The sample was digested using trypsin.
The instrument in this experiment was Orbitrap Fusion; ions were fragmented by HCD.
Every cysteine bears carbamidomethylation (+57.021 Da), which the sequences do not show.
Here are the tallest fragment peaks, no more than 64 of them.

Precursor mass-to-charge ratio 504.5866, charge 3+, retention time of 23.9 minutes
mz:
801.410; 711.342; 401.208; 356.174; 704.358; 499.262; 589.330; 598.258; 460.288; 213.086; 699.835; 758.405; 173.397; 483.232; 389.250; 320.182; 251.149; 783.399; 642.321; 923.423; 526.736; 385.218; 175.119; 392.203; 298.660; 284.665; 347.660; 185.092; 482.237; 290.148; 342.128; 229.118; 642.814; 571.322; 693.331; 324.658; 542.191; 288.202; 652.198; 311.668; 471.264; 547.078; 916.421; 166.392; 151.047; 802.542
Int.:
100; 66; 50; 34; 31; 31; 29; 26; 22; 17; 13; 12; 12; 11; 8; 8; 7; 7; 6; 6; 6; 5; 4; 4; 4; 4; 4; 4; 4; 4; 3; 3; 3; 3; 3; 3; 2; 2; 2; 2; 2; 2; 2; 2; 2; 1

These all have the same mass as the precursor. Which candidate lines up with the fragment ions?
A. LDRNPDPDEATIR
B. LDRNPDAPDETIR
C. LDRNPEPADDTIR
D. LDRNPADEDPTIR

A (LDRNPDPDEATIR). Looking at matched b and y ions, we get 18 for A, 14 for B, 10 for C and 10 for D.

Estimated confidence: confident
Fragment matches: {"y1": 175.119, "int PD-CO": 185.092, "int PD": 213.086, "b2": 229.118, "y2": 288.202, "b5-NH3^2+": 290.148, "b5^2+": 298.660, "int PDE": 342.128, "b6-NH3^2+": 347.660, "b6^2+": 356.174, "b3": 385.218, "y3": 389.250, "y7-H2O^2+": 392.203, "y7^2+": 401.208, "y4": 460.288, "a4": 471.264, "b4-NH3": 482.237, "int DRNP": 483.232, "b4": 499.262, "b9^2+": 526.736, "y5-H2O": 571.322, "y5": 589.330, "y11^2+": 642.321, "b6-H2O": 693.331, "y12^2+": 699.835, "y6": 704.358, "b6": 711.342, "y7-H2O": 783.399, "y7": 801.410, "b8": 923.423}